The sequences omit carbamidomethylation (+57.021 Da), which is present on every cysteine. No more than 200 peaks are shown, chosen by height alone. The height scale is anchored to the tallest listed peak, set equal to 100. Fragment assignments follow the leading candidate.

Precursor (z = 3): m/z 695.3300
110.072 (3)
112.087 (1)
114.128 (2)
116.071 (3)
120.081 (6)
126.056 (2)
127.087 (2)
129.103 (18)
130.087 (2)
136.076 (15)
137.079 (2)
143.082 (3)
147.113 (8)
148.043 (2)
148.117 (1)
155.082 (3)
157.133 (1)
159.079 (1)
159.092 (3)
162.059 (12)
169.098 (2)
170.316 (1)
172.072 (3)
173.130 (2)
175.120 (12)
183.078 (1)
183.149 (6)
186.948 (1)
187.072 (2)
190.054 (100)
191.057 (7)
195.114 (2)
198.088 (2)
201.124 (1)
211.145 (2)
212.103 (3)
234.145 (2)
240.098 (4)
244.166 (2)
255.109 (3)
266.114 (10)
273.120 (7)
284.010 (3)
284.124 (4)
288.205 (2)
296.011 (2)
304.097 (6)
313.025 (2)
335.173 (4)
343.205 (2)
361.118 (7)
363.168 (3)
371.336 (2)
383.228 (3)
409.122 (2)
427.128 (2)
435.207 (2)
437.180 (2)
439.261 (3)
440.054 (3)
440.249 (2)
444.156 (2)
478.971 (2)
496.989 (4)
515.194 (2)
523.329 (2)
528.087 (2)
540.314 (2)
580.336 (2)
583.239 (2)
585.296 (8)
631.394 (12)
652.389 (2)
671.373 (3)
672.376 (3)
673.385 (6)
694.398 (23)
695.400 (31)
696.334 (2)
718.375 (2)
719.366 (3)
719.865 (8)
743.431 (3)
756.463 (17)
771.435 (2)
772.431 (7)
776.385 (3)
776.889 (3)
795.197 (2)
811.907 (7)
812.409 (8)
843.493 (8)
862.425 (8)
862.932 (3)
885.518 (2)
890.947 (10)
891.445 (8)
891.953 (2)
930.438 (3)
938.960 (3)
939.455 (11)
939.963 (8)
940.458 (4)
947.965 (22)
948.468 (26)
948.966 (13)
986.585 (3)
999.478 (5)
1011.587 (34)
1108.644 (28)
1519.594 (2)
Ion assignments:
175.120: y1
288.205: y2
585.296: y4
999.478: y7
719.366: y11++
776.385: y12++
811.907: y13++
862.425: y14++
890.947: y15++
947.965: y16++
190.054: b1
304.097: b2
361.118: b3
938.960: y16-H2O++
939.455: y16-NH3++
240.098: b2-CH4SO
444.156: b4-H2O
515.194: b5-H2O
162.059: a1
255.109: int. NGT-H2O
273.120: int. NGT
110.072: imm H
112.087: imm R-NH3
191.057: b1 iso1
776.889: y12++ iso1
812.409: y13++ iso1
862.932: y14++ iso1
891.445: y15++ iso1
891.953: y15++ iso2
939.963: y16-NH3++ iso1
940.458: y16-NH3++ iso2
948.468: y16++ iso1
948.966: y16++ iso2
Match: [Acetyl]-M[Oxidation]NGTANPLLDREEHCLR
Confidence: 99%
Calculated mass: 2082.9575 Da | Share of listed intensity explained: 46% | Bond coverage: 10 of 16 | Protein match: ELL-associated factor 1 (EAF1, Q96JC9) | Taxon: Homo sapiens | Observed mass: 2082.968 Da

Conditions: The sample was obtained from Homo sapiens. Conditions of this sample: strain: HEK293T; material: cells; method: Q Exactive, data-dependent MS/MS. Digestion enzyme: trypsin. Fragmentation technique: HCD.